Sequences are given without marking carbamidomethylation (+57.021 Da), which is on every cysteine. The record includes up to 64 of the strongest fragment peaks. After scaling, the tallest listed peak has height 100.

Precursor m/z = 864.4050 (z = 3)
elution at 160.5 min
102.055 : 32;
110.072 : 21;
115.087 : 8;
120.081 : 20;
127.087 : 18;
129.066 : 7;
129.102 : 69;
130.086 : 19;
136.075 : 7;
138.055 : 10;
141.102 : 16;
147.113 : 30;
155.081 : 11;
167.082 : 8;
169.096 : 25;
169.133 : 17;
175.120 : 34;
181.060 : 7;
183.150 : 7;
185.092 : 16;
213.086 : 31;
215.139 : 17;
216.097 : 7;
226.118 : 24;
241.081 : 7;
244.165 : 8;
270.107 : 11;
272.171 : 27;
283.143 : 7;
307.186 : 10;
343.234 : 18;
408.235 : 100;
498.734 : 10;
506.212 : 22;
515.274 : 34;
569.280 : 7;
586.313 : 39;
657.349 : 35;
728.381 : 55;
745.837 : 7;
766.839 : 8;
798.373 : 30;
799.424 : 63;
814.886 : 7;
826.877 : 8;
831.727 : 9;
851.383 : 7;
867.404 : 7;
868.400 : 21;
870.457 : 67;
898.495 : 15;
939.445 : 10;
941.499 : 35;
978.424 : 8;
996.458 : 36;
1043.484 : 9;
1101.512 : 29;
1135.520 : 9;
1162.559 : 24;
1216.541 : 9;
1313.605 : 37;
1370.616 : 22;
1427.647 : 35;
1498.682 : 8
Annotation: none
Peptide matches: no confident match
Neutral mass: 2590.193 Da

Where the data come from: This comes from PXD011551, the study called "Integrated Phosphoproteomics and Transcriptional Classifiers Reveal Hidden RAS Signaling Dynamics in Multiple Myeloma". The origin of the sample is Homo sapiens. Experimental condition: health: multiple myeloma; strain: AMO-1; extract: phosphopeptide enrichment (Fe3+-IMAC). Proteins were proteolysed with trypsin. Mass spectrometer: Q Exactive Plus. Fragmentation method: HCD.